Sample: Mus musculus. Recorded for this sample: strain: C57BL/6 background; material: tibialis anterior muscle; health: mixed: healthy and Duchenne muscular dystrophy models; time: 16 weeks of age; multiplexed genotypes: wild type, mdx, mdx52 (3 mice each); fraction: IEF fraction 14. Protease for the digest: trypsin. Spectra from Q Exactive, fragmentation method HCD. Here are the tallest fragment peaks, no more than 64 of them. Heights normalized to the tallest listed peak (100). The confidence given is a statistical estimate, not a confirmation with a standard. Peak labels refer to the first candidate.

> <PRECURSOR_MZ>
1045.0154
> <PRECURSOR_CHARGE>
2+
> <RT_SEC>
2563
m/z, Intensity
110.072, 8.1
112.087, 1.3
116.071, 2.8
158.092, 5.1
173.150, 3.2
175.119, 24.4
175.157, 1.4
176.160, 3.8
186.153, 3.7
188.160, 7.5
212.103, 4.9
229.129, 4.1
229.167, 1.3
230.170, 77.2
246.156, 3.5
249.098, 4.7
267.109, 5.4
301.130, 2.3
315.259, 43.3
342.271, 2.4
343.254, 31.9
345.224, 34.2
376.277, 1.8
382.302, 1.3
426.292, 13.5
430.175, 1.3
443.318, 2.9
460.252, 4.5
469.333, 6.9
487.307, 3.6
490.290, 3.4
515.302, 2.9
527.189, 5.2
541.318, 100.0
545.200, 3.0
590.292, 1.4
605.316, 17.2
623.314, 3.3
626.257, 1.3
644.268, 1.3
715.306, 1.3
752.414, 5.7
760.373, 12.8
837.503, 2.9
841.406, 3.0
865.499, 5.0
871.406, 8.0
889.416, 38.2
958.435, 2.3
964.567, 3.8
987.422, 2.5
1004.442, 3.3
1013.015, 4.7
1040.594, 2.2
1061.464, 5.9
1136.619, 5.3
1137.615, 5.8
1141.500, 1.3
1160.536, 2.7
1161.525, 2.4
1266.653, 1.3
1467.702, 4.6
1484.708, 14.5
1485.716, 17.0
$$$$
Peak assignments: 175.119 y1 +R, 246.156 y2 +A, 345.224 y3 +V, 460.252 y4 +D, 623.314 y5 +Y, 760.373 y6 +H, 889.416 y7 +E, 1004.442 y8 +N[+0.9840], 1061.464 y9 +G, 1160.536 y10 +V, 1484.708 y13 +PNI, 343.254 b1 +[+229.1629]-I, 490.290 b2 +M[+15.9949], 605.316 b3 +D, 158.092 y1-NH3, 229.129 y2-NH3, 871.406 y7-H2O, 987.422 y8-NH3, 426.292 b2-CH4SO, 541.318 b3-CH4SO, 752.414 b5-CH4SO, 865.499 b6-CH4SO, 964.567 b7-CH4SO, 1136.619 b9-CH4SO, 315.259 a1, 1013.015 parent-CH4SO 2+, 212.103 internal PN, 249.098 internal EH-H2O, 267.109 internal EH, 301.130 internal HY, 430.175 internal EHY, 545.200 internal N[+0.9840]EHY, 110.072 immonium H, 112.087 immonium R-NH3, 230.170 tag ion, 1137.615 b9-CH4SO isotope, 1485.716 y13 isotope
Match: [+229.1629]-IM[+15.9949]DPNIVGN[+0.9840]EHYDVAR
Match probability: 99%
Lower-ranked matches: none
Modified residues: a TMT 6/10/11-plex tag on the N-terminus, oxidation on M2 and deamidation on N9
Formula: C87[13C]4H142N23[15N]O30S
Explained intensity: 88%
Protein: ATP synthase F(1) complex catalytic subunit beta, mitochondrial (Atp5f1b, P56480)
Residues: 407-422
Species: Mus musculus
Measured neutral mass: 2088.016 Da